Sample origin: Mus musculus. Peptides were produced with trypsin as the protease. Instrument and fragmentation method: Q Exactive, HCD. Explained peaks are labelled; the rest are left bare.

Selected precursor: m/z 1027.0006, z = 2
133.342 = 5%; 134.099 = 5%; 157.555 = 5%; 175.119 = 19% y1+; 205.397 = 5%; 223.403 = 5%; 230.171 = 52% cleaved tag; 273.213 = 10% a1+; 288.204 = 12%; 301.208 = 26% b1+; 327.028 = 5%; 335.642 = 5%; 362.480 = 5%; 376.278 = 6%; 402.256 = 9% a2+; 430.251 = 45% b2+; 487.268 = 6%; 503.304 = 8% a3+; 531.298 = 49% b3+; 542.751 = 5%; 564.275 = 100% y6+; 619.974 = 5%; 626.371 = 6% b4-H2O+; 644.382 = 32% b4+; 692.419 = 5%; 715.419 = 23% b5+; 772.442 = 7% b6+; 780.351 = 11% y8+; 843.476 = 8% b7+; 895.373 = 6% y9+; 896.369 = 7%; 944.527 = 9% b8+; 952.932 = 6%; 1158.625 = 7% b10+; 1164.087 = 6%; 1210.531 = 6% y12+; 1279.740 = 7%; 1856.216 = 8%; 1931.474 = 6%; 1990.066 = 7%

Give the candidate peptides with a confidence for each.
[+229.1629]-AETLAGATVDDTDGSSGTR, 99%

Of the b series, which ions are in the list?
b1, b2, b3, b4, b5, b6, b7, b8 and b10.

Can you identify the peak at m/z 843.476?
You are looking at b7+ at m/z 843.476, which corresponds to the first 7 residues (AETLAGA), charge 1+.

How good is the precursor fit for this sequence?
The computed m/z is 1026.9978; the error is therefore +2.7 ppm.